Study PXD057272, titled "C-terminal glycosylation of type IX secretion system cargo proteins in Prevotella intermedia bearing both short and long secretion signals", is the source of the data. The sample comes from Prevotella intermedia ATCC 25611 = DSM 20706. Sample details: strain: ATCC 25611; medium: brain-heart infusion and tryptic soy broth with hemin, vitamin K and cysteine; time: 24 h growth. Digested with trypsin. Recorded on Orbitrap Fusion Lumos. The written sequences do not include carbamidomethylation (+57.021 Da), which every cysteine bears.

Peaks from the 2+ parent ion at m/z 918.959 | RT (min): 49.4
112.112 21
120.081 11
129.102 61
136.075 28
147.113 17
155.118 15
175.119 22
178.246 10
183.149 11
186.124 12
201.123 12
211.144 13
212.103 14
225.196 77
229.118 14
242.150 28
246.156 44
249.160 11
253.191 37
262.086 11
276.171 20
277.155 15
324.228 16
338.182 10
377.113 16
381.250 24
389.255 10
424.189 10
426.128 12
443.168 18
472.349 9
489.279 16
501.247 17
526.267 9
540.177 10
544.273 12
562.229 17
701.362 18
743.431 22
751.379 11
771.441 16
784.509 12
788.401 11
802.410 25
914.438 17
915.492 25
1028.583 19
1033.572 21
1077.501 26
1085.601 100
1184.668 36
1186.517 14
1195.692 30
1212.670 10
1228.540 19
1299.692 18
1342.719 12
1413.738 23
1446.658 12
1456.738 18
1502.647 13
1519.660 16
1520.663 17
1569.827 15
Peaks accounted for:
y1 175.119
y2 338.182
y3 501.247
y5 701.362
y6 802.410
y7 915.492
y8 1028.583
y9 1085.601
y10 1184.668
y11 1299.692
y12 1413.738
b2 277.155
b3 424.189
a2 249.160
internal-M[Oxidation]ND 377.113
internal-YM[Oxidation]ND 540.177
Imm-Y 136.075
Call: LYM[Oxidation]NDVGLLTSIYYR
Chance of being right: 99%
Chemical formula: C84H129N19O25S; Calculated monoisotopic mass: 1835.9128 Da; Backbone bonds with an ion: 12 of 14; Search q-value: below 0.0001